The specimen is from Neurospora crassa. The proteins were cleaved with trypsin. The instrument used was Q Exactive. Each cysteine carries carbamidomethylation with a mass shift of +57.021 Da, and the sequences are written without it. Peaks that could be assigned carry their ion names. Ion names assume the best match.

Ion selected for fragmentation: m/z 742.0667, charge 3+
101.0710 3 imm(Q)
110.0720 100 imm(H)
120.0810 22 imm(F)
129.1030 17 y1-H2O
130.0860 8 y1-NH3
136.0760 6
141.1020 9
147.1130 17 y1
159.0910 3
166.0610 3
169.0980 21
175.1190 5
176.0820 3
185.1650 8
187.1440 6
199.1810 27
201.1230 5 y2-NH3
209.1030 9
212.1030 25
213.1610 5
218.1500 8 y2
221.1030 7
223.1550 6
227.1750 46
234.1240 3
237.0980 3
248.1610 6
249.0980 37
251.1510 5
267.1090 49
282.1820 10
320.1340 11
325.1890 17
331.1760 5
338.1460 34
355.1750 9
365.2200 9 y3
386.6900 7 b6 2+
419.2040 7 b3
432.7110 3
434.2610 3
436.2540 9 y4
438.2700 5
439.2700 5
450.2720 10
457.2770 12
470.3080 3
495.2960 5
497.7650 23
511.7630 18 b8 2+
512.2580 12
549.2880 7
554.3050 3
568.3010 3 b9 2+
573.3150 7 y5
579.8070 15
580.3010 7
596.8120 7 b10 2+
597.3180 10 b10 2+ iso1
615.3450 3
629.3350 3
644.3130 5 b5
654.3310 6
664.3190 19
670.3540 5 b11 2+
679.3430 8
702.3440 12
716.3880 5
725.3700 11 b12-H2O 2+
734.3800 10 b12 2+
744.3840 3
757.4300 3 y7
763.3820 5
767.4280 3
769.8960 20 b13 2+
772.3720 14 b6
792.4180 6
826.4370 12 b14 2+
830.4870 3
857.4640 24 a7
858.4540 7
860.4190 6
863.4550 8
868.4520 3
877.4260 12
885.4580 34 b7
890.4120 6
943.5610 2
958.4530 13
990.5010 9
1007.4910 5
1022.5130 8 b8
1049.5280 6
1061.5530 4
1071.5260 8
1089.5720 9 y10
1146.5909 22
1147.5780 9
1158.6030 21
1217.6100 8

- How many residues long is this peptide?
  It contains 19 residues.

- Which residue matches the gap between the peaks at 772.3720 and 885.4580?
  A residue mass of 113.0841, that of leucine or isoleucine (L/I), matches the observed gap of 113.0860.

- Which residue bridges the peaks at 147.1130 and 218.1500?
  With a residue mass of 71.0371, alanine (A) matches the gap of 71.0370.

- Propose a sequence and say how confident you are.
  FDRPQQLHIGFQALHAFAK, almost certain

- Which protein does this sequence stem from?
  Ubiquitin-activating enzyme E1 1 (NCU04370, Q7RWR0), residues 302 to 320.

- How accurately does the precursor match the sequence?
  Taking 742.0640 as the calculated m/z, the error equals +3.7 ppm.

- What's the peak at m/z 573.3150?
  The annotation at m/z 573.3150 is y5, which stands for the last 5 residues (HAFAK), charge 1+.

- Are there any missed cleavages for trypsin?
  Missed cleavages: none.